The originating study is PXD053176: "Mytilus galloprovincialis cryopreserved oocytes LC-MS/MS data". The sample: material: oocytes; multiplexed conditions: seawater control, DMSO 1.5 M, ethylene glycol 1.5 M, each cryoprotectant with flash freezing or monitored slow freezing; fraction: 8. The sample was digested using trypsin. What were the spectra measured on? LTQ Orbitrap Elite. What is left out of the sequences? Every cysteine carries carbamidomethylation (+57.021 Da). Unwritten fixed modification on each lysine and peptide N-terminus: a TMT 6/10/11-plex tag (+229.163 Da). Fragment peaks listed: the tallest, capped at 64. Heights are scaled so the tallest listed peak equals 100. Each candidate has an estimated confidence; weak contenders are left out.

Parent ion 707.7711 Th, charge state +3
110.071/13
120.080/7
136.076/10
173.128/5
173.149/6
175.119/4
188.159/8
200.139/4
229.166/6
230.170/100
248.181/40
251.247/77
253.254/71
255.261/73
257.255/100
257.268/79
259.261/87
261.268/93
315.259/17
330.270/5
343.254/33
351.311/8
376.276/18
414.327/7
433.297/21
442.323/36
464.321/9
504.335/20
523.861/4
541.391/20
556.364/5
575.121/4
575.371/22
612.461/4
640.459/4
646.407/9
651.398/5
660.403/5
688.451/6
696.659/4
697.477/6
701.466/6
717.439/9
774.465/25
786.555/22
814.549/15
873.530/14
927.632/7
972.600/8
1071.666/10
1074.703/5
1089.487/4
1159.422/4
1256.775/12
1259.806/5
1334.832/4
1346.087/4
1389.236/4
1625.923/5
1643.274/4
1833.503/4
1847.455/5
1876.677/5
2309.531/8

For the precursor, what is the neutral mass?
The value is 2120.291 Da, the product of (m/z − 1.00728) and 3.

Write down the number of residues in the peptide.
A total of 14 residues.

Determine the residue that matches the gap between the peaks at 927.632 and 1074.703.
For a gap of 147.071, the match is phenylalanine (F), with residue mass 147.068.

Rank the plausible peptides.
KNILFSGTNIAAGK, probability 0.99

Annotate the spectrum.
120.080 immonium F; 230.170 intact tag; 376.276 y1; 433.297 y2; 464.321 b4^2+; 504.335 y3; 575.371 y4; 651.398 b8-H2O^2+; 660.403 b8^2+; 688.451 y5; 701.466 b2; 717.439 b9^2+; 786.555 a3; 814.549 b3; 873.530 b13^2+; 927.632 b4; 1074.703 b5
Apparently also in the isolation window: LVVVGAGGVGK, 2+, precursor 707.46. Ions: 442.323 b2; 541.391 b3; 640.459 b4; 646.407 y5; 697.477 b5; 774.465 y7; 972.600 y9; 1071.666 y10